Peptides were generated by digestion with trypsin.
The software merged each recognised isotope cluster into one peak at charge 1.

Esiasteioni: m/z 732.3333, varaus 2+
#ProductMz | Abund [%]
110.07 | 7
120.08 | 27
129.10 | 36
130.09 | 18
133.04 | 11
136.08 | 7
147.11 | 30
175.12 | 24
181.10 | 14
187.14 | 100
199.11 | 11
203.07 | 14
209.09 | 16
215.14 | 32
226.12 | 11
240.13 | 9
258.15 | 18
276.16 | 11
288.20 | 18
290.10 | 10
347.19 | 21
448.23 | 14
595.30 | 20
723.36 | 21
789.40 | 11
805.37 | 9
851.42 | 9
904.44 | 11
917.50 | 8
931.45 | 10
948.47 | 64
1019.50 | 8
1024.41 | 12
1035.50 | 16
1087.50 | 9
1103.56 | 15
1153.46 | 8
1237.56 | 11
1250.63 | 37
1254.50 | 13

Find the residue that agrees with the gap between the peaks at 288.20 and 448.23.
Taking the difference yields 160.03, in agreement with cysteine (C) with carbamidomethylation, residue mass 160.03.

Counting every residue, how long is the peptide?
12 residues long.

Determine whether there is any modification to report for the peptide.
Yes: carbamidomethylation on C10.

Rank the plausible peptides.
* EPSDSPQQFC(cam)LR (0.99)

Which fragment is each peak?
imm(F)	120.08
imm(C(cam))	133.04
y1	175.12
a2	199.11
b2-18	209.09
y2	288.20
int. SDS	290.10
y3	448.23
y4	595.30
y5	723.36
y6	851.42
y7-17	931.45
y7	948.47
y8	1035.50
y10	1237.56

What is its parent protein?
Protein bric-a-brac 1 isoform X1 (LOC118282471, A0A9R0ETH8, Spodoptera frugiperda), residues 14 to 25; the same sequence is also encoded elsewhere (other genes: 1).

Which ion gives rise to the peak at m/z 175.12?
Peak at m/z 175.12, assigned y1: the last residue (R), charge 1+.

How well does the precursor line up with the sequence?
From the calculated m/z, 732.3328, an error of +0.7 ppm follows.

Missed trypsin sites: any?
Zero.